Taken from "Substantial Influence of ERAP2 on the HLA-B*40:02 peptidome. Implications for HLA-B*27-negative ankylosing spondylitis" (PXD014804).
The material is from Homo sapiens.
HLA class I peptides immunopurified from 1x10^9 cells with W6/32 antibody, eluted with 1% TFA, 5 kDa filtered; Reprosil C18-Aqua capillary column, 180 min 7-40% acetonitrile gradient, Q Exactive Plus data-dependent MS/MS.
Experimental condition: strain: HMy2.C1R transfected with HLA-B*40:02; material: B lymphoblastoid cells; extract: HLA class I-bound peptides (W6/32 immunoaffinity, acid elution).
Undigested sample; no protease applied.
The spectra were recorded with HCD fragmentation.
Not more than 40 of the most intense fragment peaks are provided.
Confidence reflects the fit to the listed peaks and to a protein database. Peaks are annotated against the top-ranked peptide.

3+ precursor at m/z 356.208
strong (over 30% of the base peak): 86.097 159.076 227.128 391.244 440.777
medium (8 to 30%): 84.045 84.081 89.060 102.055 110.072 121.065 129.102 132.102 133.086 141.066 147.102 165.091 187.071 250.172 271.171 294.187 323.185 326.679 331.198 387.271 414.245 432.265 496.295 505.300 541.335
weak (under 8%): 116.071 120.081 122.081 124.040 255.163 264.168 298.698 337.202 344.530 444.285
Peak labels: 387.271 y3, 391.244 y6 2+, 440.777 y7 2+, 294.187 y7 3+, 505.300 y8 2+, 337.202 y8 3+, 187.071 b2, 432.265 y7-NH3 2+, 496.295 y8-H2O 2+, 159.076 a2, 84.045 imm. E-H2O, 86.097 imm. L/I, 102.055 imm. E, 110.072 imm. H
ID: GEVRTHIRV - secure, 99%
Modifications: none
Elemental formula: C45H79N17O13
Calculated mass: 1065.6043 Da
Explained intensity: 43%
Protein match: Guanine nucleotide-binding protein-like 3-like protein (GNL3L, Q9NVN8)
Protein positions: 247-255
Taxon: Homo sapiens
Observed mass: 1065.602 Da